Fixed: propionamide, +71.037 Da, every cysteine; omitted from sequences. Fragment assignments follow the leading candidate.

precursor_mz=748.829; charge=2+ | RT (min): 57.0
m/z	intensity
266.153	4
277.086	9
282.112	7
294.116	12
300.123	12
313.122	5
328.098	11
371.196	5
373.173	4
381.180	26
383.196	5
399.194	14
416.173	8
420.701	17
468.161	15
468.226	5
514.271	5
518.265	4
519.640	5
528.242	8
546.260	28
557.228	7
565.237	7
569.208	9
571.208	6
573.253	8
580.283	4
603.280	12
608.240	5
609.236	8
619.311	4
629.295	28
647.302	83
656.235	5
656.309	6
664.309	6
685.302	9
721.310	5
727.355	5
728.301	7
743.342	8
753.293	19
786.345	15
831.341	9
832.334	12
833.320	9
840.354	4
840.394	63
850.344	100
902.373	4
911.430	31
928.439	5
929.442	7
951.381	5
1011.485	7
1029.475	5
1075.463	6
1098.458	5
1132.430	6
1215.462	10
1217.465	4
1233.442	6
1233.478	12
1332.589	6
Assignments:
ion	m/z
y2 +QM(ox)	294.116
y3 +C	468.161
y4 +T	569.208
y5 +S	656.235
y6 +P	753.293
y7 +P	850.344
y8 +T	951.381
y9 +F	1098.458
b3 +DPS	300.123
b4 +V	399.194
b5 +F	546.260
b6 +T	647.302
b9 +PPS	928.439
b10 +T	1029.475
y2-NH3	277.086
y7-CH4SO	786.345
y7-H2O	832.334
y7-NH3	833.320
b3-H2O	282.112
b4-H2O	381.180
b5-H2O	528.242
b6-H2O	629.295
b10-H2O	1011.485
a4	371.196
a5	518.265
a6	619.311
int TPPS	383.196
int PPSTCQ	685.302
ID: DPSVFTPPSTCQM(ox) (0.99)
Calculated monoisotopic mass: 1495.6323 Da
Share of listed intensity explained: 59%
Taxon: Homo sapiens
Cleavage: one end was not made by the enzyme
Order taken from the database: D1-S3, Q12-M13

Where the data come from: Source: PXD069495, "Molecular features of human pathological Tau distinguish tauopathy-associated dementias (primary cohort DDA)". The sample material stems from Homo sapiens. Sample conditions: material: cerebral cortex; clinical group: Alzheimer disease; extract: sarkosyl-insoluble fraction. Digestion was done with trypsin. Instrument = timsTOF Pro.